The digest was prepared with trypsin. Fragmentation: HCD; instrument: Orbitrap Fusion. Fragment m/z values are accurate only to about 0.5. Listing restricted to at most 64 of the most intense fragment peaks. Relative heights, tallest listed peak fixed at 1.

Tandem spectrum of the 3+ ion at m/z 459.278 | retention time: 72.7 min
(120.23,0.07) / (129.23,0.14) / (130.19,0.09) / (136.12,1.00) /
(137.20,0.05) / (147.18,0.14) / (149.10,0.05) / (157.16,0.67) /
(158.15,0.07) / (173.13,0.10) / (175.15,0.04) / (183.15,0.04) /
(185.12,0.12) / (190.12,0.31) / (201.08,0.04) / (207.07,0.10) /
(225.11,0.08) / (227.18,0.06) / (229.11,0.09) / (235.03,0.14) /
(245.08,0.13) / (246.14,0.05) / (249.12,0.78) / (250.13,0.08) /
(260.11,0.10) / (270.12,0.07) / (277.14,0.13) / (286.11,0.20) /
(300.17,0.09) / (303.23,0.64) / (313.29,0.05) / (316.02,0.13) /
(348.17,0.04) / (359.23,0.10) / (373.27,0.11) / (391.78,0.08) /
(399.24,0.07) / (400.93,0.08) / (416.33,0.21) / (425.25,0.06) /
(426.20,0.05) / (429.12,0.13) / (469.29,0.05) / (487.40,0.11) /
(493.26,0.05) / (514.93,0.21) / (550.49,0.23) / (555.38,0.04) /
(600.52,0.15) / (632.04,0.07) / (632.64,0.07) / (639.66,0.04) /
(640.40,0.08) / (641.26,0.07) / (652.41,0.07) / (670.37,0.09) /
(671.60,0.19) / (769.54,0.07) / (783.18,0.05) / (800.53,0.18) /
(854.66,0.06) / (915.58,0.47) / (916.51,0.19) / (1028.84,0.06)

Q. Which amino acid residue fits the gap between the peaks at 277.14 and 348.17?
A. For a gap of 71.03, the match is alanine (A), with residue mass 71.04.

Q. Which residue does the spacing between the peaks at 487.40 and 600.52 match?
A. The difference is 113.12, which corresponds to leucine or isoleucine (L/I), residue mass 113.08.

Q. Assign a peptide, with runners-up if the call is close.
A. LYAIDEAIKLVK 99%

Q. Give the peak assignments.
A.
ion	m/z
y(1)-H2O	129.23
imm. Y	136.12
y(1)	147.18
y(2)-NH3	229.11
a(2)	249.12
b(2)	277.14
b(3)	348.17
y(3)	359.23
y(7)-H2O 2+	391.78
y(7) 2+	400.93
y(4)-H2O	469.29
y(4)	487.40
y(9) 2+	514.93
y(10) 2+	550.49
y(5)	600.52
y(11) 2+	632.04
y(6)	671.60
y(7)	800.53
y(8)	915.58
y(8) isotope	916.51

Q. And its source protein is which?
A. Large ribosomal subunit protein uL1 (rplA, A9W8M1), residues 20 to 31.